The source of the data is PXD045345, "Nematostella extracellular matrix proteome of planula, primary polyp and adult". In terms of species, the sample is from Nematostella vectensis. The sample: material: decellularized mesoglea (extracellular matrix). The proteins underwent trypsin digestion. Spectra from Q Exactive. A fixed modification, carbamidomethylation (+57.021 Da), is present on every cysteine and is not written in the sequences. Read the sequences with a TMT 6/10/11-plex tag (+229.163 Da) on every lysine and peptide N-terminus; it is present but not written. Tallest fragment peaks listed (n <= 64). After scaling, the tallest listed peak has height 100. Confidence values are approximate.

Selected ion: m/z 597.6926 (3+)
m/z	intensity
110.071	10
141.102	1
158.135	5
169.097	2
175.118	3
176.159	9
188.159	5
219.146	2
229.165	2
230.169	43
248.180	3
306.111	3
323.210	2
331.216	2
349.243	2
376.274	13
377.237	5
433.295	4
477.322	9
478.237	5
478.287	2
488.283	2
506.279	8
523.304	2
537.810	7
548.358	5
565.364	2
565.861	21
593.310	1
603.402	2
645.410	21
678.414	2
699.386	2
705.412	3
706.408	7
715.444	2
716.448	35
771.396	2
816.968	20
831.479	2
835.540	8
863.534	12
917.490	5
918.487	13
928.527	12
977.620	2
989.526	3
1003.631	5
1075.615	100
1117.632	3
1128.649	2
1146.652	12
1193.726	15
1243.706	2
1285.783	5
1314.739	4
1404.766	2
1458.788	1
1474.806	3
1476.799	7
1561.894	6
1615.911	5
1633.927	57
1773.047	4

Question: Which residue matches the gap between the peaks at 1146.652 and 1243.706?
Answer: With a residue mass of 97.053, proline (P) matches the gap of 97.054.

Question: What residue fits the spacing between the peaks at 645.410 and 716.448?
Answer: Peak-to-peak difference 71.038; matches alanine (A), residue mass 71.037.

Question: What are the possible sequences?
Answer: FEKPDAPATK (firm)

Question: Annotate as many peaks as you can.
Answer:
141.102 → internal AP-28
169.097 → internal AP
230.169 → intact tag
323.210 → y4^2
349.243 → a1
376.274 → y1
377.237 → b1
477.322 → y2
478.287 → a2
506.279 → b2
548.358 → y3
645.410 → y4
699.386 → b9-18^2
716.448 → y5
831.479 → y6
835.540 → a3
863.534 → b3
928.527 → y7
1075.615 → b5
1128.649 → b6-18
1146.652 → b6
1243.706 → b7
1285.783 → y8
1314.739 → b8

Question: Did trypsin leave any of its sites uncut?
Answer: It has none.

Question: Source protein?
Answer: 26S proteasome non-ATPase regulatory subunit 5 (NEMVEDRAFT_v1g246485, A7SP09), residues 75 to 84.

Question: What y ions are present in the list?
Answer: y1, y2, y3, y4, y5, y6, y7 and y8.

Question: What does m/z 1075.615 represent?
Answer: The peak at m/z 1075.615 is the ion b5, which here means the first 5 residues (FEKPD), charge 1+.